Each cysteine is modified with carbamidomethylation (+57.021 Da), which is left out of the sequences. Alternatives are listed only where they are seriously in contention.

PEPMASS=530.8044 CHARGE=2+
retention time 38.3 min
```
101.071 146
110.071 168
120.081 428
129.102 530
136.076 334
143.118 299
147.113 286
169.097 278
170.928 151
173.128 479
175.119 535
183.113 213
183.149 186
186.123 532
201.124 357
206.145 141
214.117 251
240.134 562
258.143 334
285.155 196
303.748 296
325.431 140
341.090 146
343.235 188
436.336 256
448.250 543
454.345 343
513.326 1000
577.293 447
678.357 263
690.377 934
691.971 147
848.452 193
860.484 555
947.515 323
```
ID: LSGIIETATR [0.99]
Modifications: none; Theoretical neutral mass: 1059.5924 Da; Error: +1.7 ppm; Bonds covered: 7 of 9; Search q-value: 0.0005; Residues whose order the peaks leave open: T7-T9
Labelled peaks:
| m/z | ion |
|---|---|
| 690.377 | y6 |
| 240.134 | b3-H2O |
| 860.484 | y8 |
| 448.250 | y4 |
| 175.119 | y1 |
| 173.128 | a2 |
| 577.293 | y5 |
| 201.124 | b2 |
| 258.143 | b3 |
| 947.515 | y9 |
| 183.113 | b2-H2O |

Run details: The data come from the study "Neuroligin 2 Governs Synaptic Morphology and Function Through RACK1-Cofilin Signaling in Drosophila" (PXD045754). Sample: Drosophila melanogaster. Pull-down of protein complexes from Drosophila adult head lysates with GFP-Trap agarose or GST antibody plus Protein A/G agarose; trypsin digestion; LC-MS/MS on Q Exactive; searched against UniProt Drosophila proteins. Recorded for this sample: extract: affinity pull-down. The digest was prepared with trypsin. Fragment spectra were generated by HCD and measured on Q Exactive.